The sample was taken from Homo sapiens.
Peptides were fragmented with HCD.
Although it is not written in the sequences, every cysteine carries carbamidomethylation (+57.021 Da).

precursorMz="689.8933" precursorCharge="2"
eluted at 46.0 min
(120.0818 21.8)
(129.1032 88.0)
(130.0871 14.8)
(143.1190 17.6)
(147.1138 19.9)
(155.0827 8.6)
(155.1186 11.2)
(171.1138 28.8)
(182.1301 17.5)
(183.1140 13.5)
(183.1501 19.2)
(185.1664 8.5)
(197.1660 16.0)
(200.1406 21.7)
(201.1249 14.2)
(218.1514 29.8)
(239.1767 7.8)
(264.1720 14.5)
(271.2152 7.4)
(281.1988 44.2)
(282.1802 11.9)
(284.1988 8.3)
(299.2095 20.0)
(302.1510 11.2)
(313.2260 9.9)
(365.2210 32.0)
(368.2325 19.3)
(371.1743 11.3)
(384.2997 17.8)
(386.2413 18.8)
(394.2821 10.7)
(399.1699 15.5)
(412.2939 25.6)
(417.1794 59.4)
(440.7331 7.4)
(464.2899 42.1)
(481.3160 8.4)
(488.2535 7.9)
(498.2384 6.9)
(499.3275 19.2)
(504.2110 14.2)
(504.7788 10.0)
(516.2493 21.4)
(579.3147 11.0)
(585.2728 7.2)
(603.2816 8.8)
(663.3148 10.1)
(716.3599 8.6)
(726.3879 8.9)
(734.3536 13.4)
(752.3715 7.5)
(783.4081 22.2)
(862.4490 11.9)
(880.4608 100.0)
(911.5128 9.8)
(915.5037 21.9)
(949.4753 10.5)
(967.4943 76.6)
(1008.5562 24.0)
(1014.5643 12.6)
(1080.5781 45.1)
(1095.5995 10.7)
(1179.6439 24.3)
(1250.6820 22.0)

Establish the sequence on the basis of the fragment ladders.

The precursor ion at m/z 689.8933 carries charge 2+, so its neutral mass is 1377.772 Da.

y-ion ladder, read starting at the C-terminus, from H2O plus a proton (19.018):
y1 147.1138: +128.0960 = K
y2 218.1514: +71.0376 = A
y3 365.2210: +147.0696 = F
y4 464.2899: +99.0689 = V
y5 579.3147: +115.0248 = D
y6 726.3879: +147.0732 = F
y7 783.4081: +57.0202 = G
y8 880.4608: +97.0527 = P
y9 967.4943: +87.0335 = S
y10 1080.5781: +113.0838 = L/I
y11 1179.6439: +99.0658 = V
y12 1250.6820: +71.0381 = A
Final y -> MH+: 128.10 = K

b ions read from the N-terminal end; the starting point is a proton (1.007):
b2 200.1406: +199.1333 = possibly A + K (order not shown)
b3 299.2095: +99.0689 = V
b4 412.2939: +113.0844 = L/I
b5 499.3275: +87.0336 = S
b(n) 915.5037: +416.1762 = a gap that this step does not resolve
b(n) 1014.5643: +99.0606 = V
From the end of the b ladder to the whole peptide (MH+, less water): 346.20 = a gap that this step does not resolve

Matched to KAVISPGFDVFAK, 1377.766 Da calc. Note that the steps do not separate L from I.

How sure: near certain, 99%
Annotation:
147.1138,y1
218.1514,y2
365.2210,y3
464.2899,y4
579.3147,y5
726.3879,y6
783.4081,y7
880.4608,y8
440.7331,y8++
967.4943,y9
1080.5781,y10
1179.6439,y11
1250.6820,y12
200.1406,b2
299.2095,b3
412.2939,b4
499.3275,b5
915.5037,b9
1014.5643,b10
129.1032,y1-H2O
130.0871,y1-NH3
201.1249,y2-NH3
862.4490,y8-H2O
949.4753,y9-H2O
182.1301,b2-H2O
183.1140,b2-NH3
281.1988,b3-H2O
282.1802,b3-NH3
394.2821,b4-H2O
481.3160,b5-H2O
271.2152,a3
384.2997,a4
143.1190,int(AV-CO)
155.0827,int(PG)
171.1138,int(AV)
284.1988,int(AVI)
302.1510,int(PGF)
417.1794,int(PGFD)
516.2493,int(PGFDV)
663.3148,int(PGFDVF)
120.0818,imm. F